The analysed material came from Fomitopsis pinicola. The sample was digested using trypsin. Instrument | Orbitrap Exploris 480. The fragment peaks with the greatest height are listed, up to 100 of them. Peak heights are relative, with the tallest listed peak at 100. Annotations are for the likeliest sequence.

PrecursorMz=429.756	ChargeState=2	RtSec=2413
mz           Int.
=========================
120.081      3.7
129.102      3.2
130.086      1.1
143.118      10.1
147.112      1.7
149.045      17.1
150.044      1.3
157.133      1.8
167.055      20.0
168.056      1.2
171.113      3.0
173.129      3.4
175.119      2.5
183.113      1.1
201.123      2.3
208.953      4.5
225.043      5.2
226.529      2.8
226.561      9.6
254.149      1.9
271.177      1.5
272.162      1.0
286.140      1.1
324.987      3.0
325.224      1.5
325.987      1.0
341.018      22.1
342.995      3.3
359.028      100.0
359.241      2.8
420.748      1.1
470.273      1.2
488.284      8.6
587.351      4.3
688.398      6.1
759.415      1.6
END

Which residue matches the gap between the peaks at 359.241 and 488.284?
Spacing 129.043 -> glutamate (E), residue mass 129.043.

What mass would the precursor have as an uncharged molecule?
Subtract 1.00728 from the m/z and multiply the result by 2: 857.497 Da.

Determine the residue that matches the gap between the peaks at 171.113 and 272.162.
A gap of 101.049 fits threonine (T), residue mass 101.048.

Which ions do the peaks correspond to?
143.12: a2; 171.11: b2; 175.12: y1; 254.15: b3-H2O; 271.18: y2-NH3; 272.16: b3; 359.24: y3; 420.75: prec-H2O++; 470.27: y4-H2O; 488.28: y4; 587.35: y5; 688.40: y6

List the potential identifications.
GLTVEALR
Certainty: 0.99
Other candidates: none in contention